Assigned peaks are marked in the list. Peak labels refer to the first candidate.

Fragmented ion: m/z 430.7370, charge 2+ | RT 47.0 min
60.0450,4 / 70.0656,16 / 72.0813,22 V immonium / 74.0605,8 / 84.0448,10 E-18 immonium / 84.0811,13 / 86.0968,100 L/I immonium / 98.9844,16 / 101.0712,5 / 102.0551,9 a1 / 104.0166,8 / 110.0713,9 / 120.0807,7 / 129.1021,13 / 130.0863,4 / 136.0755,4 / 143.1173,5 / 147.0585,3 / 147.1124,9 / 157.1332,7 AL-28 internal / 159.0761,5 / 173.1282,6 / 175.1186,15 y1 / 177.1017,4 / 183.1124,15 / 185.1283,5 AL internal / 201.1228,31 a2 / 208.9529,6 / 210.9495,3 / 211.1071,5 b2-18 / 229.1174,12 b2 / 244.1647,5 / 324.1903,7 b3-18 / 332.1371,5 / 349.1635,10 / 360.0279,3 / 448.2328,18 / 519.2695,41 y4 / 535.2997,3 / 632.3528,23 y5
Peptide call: EVLC[Carbamidomethyl]ALR
How sure: 0.80
Close rivals: none in contention
Observed mass: 859.459 Da

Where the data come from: The sample was prepared from Mus musculus. Anti-Anks3 immunoprecipitation with Protein G magnetic beads; SDS-PAGE, 75 kDa band excised, in-gel reduction, alkylation and trypsin digestion; nanoACQUITY C18 nanoLC, Orbitrap HCD MS/MS, label-free quantitation, triplicate injections. Digestion: trypsin. MS used: Q Exactive Plus.